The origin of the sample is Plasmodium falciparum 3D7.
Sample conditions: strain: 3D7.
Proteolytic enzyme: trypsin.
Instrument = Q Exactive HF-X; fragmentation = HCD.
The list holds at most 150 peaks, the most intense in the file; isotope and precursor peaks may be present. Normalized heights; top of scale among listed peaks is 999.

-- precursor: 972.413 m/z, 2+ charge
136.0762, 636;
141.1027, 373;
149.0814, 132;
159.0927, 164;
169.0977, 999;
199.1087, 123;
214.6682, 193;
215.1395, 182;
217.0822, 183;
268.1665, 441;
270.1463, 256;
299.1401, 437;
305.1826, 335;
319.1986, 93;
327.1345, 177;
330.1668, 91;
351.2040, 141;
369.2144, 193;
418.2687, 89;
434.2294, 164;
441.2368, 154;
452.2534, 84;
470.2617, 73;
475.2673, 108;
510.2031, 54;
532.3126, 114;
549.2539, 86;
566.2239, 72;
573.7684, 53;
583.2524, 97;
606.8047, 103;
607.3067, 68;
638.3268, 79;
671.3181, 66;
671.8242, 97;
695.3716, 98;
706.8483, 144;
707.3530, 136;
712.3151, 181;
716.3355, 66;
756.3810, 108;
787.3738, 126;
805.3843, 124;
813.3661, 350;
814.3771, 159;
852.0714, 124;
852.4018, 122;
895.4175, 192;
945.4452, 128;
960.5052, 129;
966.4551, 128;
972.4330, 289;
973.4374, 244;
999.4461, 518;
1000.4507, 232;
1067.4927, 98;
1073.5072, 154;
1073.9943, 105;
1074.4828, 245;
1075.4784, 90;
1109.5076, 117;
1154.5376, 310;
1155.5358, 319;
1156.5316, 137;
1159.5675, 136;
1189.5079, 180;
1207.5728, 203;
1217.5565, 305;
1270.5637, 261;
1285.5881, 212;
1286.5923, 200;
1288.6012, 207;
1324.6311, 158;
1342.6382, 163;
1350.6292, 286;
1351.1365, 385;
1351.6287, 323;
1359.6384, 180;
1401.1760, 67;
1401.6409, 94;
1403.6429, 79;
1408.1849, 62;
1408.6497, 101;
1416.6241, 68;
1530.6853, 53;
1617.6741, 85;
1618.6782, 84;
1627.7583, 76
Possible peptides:
  YYSNMMSDQEYNITGK	99%
Molecular formula: C83H122N20O30S2; Monoisotopic mass: 1942.8077 Da; Explained intensity: 22%; Bond coverage: 10 of 15; Source protein: Dynamin-like protein (PF3D7_1145400, Q8IHR4); Precursor neutral mass: 1942.811 Da; Stretches of unproven order: D8-E10, T14-K16
Fragment assignments: 305.1826 = y3 | 418.2687 = y4 | 532.3126 = y5 | 695.3716 = y6 | 1067.4927 = y9 | 1154.5376 = y10 | 1285.5881 = y11 | 1416.6241 = y12 | 1530.6853 = y13 | 1617.6741 = y14 | 327.1345 = b2 | 510.2031 = b4-H2O | 299.1401 = a2 | 136.0762 = immonium Y | 1155.5358 = y10 M+1 | 1156.5316 = y10 M+2 | 1286.5923 = y11 M+1 | 1618.6782 = y14 M+1